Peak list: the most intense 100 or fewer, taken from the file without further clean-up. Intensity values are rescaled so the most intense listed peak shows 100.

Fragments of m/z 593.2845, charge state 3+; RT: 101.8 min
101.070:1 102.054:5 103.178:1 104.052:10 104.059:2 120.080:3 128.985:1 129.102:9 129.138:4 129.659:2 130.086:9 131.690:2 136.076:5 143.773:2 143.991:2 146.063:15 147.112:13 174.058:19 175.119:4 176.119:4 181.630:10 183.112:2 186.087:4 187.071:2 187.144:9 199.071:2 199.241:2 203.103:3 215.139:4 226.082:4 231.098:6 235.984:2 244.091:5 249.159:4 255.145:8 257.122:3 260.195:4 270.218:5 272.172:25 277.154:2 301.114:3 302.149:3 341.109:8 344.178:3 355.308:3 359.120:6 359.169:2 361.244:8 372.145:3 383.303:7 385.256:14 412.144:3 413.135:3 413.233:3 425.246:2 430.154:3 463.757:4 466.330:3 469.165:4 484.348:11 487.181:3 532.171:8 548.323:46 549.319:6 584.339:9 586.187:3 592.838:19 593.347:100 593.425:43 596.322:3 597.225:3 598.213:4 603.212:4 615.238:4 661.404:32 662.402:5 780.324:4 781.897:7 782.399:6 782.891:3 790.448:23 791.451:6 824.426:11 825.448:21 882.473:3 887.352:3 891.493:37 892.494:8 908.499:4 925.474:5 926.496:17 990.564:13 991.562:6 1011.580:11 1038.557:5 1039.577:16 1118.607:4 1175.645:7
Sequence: [Acetyl]-MENDAGQVTELYIPR
P(correct): 99%
Monoisotopic mass: 1776.8352 Da
Mass error: -2.0 ppm
Bonds covered: 12 of 14
Protein: Small ribosomal subunit protein eS21z (RPS21B, Q9M337)
Species: Arabidopsis thaliana
Measured neutral mass: 1776.832 Da
Marked peaks: y4 548.323, y7 891.493, y5 661.404, y2 272.172, y6 790.448, b1 174.058, a1 146.063, y3 385.256, y8 990.564, imm M 104.052, y2-NH3 255.145, y7 iso1 892.494, b4 532.171, int. END-H2O 341.109, y10 1175.645, int. END 359.120, y6 iso1 791.451, int. TE 231.098, y8 iso1 991.562, imm E 102.054, int. EN 244.091, y5 iso1 662.402, imm Y 136.076, int. EN-H2O 226.082, y9 1118.607, b5 603.212, int. GQ 186.087, y1 175.119, int. LY-CO 249.159, int. NDA 301.114, int. TE-CO 203.103, int. ENDA 430.154, b8 887.352, b5-NH3 586.187, int. LY 277.154, int. DA 187.071, imm Q 101.070

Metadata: The analysed material came from Arabidopsis thaliana. The protein sample was treated with trypsin for digestion. Mass spectrometer Orbitrap Fusion, fragmentation HCD.